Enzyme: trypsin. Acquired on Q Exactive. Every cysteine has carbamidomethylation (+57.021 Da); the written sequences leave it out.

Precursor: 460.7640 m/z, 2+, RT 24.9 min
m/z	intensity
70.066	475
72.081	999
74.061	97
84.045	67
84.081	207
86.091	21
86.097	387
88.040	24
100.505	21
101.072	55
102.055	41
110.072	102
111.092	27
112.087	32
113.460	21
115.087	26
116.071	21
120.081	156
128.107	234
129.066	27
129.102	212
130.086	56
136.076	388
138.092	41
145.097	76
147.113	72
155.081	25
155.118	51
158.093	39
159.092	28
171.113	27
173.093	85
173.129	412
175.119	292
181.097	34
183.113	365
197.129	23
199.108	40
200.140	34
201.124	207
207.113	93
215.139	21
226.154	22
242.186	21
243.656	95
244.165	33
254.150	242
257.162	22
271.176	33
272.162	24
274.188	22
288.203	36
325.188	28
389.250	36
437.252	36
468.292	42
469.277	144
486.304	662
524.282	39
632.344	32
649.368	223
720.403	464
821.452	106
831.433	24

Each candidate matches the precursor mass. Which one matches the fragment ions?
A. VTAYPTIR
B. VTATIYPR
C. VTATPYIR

A fits best.

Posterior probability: 0.99
Assigned peaks: 70.066 [immonium P]; 72.081 [immonium V]; 74.061 [immonium T]; 86.097 [immonium L/I]; 112.087 [immonium R-NH3]; 136.076 [immonium Y]; 145.097 [TA-CO internal]; 155.081 [TA-H2O internal]; 158.093 [y1-NH3]; 171.113 [PT-CO internal]; 173.093 [TA internal]; 173.129 [a2]; 175.119 [y1]; 181.097 [PT-H2O internal]; 183.113 [b2-H2O]; 197.129 [TI-H2O internal]; 199.108 [PT internal]; 201.124 [b2]; 215.139 [TI internal]; 243.656 [y4++]; 244.165 [a3]; 254.150 [b3-H2O]; 271.176 [y2-NH3]; 272.162 [b3]; 288.203 [y2]; 325.188 [y5++]; 389.250 [y3]; 468.292 [y4-H2O]; 469.277 [y4-NH3]; 486.304 [y4]; 632.344 [y5-NH3]; 649.368 [y5]; 720.403 [y6]; 821.452 [y7]